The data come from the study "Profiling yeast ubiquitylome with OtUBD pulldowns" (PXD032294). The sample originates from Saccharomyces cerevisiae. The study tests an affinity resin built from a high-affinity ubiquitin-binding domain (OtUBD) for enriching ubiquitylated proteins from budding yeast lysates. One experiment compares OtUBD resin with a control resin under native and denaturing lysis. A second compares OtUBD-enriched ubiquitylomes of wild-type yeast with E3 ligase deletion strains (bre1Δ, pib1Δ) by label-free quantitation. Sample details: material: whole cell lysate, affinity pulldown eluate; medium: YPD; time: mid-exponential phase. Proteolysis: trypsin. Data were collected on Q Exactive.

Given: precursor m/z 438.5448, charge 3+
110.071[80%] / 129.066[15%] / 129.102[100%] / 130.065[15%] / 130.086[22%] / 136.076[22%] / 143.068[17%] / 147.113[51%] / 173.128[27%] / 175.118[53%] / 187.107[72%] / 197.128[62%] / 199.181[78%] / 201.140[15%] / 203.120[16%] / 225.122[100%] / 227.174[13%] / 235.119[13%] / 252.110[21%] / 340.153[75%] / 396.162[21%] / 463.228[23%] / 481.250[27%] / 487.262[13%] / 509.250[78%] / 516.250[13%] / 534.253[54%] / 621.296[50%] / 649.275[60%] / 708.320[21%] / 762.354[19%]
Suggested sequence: HNSGLPSSANSSR (99%)
Molecular formula: C51H84N20O21
Error: +0.4 ppm
Share of listed intensity explained: 37%
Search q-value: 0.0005
Protein: HMG2-induced ER-remodeling protein 1 (HER1, Q12276)
Residues: 1112-1124
Organism: Saccharomyces cerevisiae
Residues the ladder does not order: H1-N2, S3-G4, N10-S12
Fragment matches:
110.071[80%] imm H / 129.066[15%] n/a / 129.102[100%] n/a / 130.065[15%] n/a / 130.086[22%] n/a / 136.076[22%] n/a / 143.068[17%] n/a / 147.113[51%] n/a / 173.128[27%] n/a / 175.118[53%] y1 / 187.107[72%] n/a / 197.128[62%] n/a / 199.181[78%] n/a / 201.140[15%] n/a / 203.120[16%] n/a / 225.122[100%] n/a / 227.174[13%] n/a / 235.119[13%] n/a / 252.110[21%] b2 / 340.153[75%] n/a / 396.162[21%] b4 / 463.228[23%] y4 / 481.250[27%] a5 / 487.262[13%] n/a / 509.250[78%] b5 / 516.250[13%] y5-H2O / 534.253[54%] y5 / 621.296[50%] y6 / 649.275[60%] n/a / 708.320[21%] y7 / 762.354[19%] b8-H2O